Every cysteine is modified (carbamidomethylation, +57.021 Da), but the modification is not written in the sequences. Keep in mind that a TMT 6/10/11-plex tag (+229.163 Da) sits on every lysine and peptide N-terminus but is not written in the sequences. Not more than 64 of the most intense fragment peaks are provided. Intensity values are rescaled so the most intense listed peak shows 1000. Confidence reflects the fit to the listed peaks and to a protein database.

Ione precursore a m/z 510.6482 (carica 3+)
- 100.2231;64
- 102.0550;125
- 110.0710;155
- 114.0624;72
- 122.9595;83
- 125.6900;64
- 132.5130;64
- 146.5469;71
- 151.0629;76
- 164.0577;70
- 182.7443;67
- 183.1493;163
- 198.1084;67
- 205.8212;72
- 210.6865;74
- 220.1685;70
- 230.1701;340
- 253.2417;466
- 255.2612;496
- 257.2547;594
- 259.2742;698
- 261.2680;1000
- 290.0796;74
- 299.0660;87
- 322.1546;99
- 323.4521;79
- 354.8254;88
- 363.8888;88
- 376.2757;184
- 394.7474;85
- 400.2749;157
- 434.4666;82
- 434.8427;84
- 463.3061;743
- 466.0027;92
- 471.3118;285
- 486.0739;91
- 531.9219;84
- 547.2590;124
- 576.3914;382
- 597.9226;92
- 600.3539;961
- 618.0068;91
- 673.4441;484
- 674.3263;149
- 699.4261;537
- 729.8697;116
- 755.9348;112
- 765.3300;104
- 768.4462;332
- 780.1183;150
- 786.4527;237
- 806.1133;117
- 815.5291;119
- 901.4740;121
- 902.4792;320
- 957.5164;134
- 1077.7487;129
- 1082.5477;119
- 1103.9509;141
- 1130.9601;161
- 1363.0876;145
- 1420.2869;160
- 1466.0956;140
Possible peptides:
- VAAEVSAPLSK	0.99
Molecular formula: C63[13C]8H122N14[15N]2O20
Calculated monoisotopic mass: 1528.9230 Da
Share of listed intensity explained: 37%
Cleavages seen: 9 of 10
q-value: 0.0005
Species: Mytilus galloprovincialis
Peaks accounted for: {"imm. E": 102.06, "intact tag": 230.17, "y1": 376.28, "b2": 400.27, "y2": 463.31, "b3": 471.31, "y3": 576.39, "b4": 600.35, "y4": 673.44, "b5": 699.43, "b6-H2O": 768.45, "b6": 786.45}

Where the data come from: Sample origin: Mytilus galloprovincialis. Sample conditions: run type: fraction series; material: gills; mixed conditions: control, solvent control (acetone) and TDCPP 10 µg/L at 7 and 28 days; extract: high pH reversed-phase peptide fraction; fraction: fraction 5. Enzymatic digestion was performed using trypsin. The measurements were made on LTQ Orbitrap Elite.